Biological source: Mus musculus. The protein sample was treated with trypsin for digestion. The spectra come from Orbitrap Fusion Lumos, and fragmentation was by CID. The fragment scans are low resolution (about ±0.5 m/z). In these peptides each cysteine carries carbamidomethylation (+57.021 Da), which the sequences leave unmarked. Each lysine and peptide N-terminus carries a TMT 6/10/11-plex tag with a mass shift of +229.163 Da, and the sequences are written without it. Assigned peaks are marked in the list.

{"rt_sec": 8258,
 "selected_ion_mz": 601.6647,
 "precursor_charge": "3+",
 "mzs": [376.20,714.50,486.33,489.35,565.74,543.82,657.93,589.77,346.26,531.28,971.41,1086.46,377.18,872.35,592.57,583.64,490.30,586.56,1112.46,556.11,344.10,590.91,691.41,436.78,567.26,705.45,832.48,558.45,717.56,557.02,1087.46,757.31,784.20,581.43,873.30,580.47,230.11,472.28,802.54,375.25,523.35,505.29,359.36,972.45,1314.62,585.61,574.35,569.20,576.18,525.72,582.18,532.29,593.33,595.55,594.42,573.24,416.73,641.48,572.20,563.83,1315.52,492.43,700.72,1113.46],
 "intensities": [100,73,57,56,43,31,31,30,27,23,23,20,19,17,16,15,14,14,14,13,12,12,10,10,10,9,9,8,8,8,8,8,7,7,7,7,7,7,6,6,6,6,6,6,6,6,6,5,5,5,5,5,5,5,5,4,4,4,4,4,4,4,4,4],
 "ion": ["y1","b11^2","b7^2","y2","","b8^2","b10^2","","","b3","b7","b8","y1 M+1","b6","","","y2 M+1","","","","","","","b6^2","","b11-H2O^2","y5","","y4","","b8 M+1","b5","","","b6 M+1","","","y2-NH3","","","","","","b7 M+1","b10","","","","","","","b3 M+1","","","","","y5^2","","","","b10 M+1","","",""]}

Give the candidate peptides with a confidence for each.
- TEAPEDVDLDLK, 0.99

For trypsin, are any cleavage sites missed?
Count: 0.

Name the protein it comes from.
LIM domain and actin-binding protein 1 (Lima1, Q9ERG0), residues 563 to 574.

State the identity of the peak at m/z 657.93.
m/z 657.93 is b10^2: the first 10 residues (TEAPEDVDLD), charge 2+.